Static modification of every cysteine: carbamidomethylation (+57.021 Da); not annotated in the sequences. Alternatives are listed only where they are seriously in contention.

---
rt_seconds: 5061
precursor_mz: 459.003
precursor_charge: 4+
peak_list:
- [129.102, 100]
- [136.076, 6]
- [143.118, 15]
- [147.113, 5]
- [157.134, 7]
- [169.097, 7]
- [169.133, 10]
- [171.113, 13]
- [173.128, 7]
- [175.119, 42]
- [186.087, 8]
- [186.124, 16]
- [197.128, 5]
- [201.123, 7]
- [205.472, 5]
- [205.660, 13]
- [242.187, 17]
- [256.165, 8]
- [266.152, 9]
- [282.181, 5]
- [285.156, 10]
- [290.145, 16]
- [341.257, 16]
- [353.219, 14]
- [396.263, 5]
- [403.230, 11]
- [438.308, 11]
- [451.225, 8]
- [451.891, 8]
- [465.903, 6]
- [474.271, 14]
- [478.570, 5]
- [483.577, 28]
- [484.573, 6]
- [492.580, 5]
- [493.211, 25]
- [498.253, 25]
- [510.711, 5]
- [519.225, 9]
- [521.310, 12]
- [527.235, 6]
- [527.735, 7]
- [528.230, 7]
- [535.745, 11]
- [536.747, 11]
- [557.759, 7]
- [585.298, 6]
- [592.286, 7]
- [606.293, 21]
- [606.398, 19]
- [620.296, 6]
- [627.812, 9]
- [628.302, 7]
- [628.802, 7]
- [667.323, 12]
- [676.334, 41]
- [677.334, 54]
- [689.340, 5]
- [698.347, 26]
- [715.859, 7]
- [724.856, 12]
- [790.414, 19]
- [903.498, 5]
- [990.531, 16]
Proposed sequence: unknown
Neutral mass: 1831.983 Da

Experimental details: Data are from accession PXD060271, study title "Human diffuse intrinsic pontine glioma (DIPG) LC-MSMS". Sample source (organism): Homo sapiens. The peptides come from proteins digested with trypsin. Spectra were recorded on Q Exactive HF using HCD fragmentation.